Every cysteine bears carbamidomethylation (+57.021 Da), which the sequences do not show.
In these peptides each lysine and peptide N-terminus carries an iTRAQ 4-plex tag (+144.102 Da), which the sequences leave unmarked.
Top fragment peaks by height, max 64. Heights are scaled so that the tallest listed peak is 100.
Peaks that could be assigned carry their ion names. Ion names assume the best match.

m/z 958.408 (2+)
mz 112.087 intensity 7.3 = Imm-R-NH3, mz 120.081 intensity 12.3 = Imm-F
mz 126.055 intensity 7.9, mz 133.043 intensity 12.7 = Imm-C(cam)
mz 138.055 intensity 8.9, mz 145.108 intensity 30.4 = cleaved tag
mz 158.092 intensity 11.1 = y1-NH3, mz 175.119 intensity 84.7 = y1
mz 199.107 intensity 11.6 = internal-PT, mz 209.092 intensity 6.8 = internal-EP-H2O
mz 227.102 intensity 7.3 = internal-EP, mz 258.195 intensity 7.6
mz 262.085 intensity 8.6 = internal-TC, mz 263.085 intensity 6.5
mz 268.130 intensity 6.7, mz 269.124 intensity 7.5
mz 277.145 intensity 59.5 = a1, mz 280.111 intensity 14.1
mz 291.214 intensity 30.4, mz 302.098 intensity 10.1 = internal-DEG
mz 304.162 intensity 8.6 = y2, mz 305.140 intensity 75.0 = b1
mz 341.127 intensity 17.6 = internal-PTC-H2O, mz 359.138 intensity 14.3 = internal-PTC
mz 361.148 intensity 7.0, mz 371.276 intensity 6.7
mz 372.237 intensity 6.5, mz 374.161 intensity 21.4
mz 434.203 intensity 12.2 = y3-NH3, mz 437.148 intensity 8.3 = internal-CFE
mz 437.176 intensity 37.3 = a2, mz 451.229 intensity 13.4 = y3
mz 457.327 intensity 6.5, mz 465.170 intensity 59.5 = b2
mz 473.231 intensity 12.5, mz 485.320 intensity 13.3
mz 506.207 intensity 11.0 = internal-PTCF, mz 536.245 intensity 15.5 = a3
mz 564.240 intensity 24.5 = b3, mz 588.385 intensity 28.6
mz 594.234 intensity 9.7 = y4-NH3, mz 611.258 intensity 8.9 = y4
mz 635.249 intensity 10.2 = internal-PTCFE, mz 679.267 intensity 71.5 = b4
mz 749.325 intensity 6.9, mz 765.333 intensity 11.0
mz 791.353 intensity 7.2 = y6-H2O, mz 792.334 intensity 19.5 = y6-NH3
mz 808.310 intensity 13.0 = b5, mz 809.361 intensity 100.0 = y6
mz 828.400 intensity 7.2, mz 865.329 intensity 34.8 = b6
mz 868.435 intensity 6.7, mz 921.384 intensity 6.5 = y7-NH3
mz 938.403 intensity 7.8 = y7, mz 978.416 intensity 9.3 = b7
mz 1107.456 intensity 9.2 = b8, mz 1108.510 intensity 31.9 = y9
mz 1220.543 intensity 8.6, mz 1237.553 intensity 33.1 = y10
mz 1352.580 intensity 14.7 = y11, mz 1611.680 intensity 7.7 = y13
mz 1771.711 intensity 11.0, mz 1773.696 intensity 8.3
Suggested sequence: CCVDEGLEPTCFER - 99%
Modifications: only the fixed ones; Molecular formula: C75[13C]3H122N21[15N]O28S3; Theoretical neutral mass: 1914.8032 Da; Matched intensity: 79%; Bond coverage: 12 of 13; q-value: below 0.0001; Protein match: Dimethylaniline monooxygenase [N-oxide-forming] 2 (Fmo2, Q8K2I3); Neutral mass: 1914.801 Da; Order not fixed by the main ion series: P9-T10

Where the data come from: Species: Mus musculus. Sample details: material: sperm; itraq mix: Cmtm4 knockout and wild type. Enzyme: trypsin. Instrument: Q Exactive.